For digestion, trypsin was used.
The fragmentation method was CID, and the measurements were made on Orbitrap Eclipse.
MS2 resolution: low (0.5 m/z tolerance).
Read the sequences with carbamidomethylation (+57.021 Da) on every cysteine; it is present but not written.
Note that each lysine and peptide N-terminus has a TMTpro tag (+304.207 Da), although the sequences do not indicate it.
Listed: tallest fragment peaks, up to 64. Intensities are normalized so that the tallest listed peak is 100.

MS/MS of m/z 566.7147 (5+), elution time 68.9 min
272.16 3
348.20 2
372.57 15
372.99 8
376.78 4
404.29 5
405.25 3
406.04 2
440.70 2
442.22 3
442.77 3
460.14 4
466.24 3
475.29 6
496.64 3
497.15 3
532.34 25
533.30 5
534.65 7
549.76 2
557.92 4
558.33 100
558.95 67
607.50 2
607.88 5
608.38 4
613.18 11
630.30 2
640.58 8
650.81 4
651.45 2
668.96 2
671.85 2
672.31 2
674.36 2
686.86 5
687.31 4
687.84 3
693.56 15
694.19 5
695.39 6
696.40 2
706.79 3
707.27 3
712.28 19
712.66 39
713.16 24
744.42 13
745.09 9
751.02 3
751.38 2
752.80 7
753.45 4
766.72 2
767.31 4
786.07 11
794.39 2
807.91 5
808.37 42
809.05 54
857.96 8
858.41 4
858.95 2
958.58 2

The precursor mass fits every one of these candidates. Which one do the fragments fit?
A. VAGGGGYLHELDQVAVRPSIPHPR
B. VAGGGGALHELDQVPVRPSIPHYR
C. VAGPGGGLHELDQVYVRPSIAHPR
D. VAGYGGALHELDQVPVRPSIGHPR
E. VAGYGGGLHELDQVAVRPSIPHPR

It's D: VAGYGGALHELDQVPVRPSIGHPR. Matching the b and y ions to the spectrum gives 12 for A, 9 for B, 12 for C, 28 for D and 17 for E.

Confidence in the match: near certain, 99%
Fragment matches: y(2) 272.16; b(1) 404.29; y(4) 466.24; b(2) 475.29; b(3) 532.34; b(3) iso1 533.30; y(10)²⁺ 558.33; y(16)³⁺ 613.18; b(10)²⁺ 630.30; y(19)³⁺ 693.56; b(4) 695.39; b(4) iso1 696.40; y(20)³⁺ 712.66; b(12)²⁺ 744.42; y(14)²⁺ or y(22)³⁺ 786.07; b(13)²⁺ 808.37; b(14)²⁺ 857.96